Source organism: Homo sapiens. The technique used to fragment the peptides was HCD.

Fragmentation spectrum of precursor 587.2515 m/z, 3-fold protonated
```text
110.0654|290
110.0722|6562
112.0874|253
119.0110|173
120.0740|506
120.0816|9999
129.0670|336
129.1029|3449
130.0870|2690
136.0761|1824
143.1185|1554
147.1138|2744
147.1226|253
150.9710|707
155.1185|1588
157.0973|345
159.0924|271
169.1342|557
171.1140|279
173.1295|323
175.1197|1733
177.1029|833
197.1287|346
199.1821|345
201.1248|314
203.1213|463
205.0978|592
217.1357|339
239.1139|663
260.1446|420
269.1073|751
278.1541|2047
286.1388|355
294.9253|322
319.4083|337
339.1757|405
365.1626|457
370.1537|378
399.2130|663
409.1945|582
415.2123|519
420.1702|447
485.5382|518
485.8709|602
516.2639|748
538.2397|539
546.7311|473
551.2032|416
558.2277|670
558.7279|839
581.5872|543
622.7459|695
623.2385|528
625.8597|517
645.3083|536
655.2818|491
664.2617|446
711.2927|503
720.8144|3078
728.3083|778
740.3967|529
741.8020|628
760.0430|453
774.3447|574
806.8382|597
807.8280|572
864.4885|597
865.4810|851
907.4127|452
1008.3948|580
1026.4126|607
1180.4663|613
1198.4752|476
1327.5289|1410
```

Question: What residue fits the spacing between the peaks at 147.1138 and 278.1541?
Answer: Spacing 131.0403 -> methionine (M), residue mass 131.0405.

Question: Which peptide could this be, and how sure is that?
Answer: FGDHRDEEEETHMK [99%]

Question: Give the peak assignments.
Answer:
- 147.11: y1
- 278.15: y2
- 415.21: y3
- 516.26: y4
- 645.31: y5
- 774.34: y6
- 720.81: y11^2
- 806.84: y13^2
- 205.10: b2
- 728.31: b6
- 558.23: b9^2
- 622.75: b10^2
- 741.80: b12^2
- 129.10: y1-18
- 130.09: y1-17
- 260.14: y2-18
- 711.29: b6-17
- 420.17: b7-18^2
- 1327.53: b11-18
- 664.26: b11-18^2
- 177.10: a2
- 239.11: int. TH
- 269.11: int. HM
- 370.15: int. THM
- 409.19: int. DHR
- 538.24: int. HRDE
- 110.07: immonium H
- 112.09: immonium R-17
- 120.08: immonium F
- 558.73: b9^2+i

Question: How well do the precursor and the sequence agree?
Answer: The m/z calculates to 587.2495, so the error is +3.4 ppm.

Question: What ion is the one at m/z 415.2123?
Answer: Peak m/z 415.2123 -> y3: the last 3 residues (HMK), charge 1+.

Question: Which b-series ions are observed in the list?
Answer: b2, b6, b9, b10 and b12.

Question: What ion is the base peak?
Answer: The ion at m/z 120.0816 is immonium F, corresponding to the immonium ion of phenylalanine.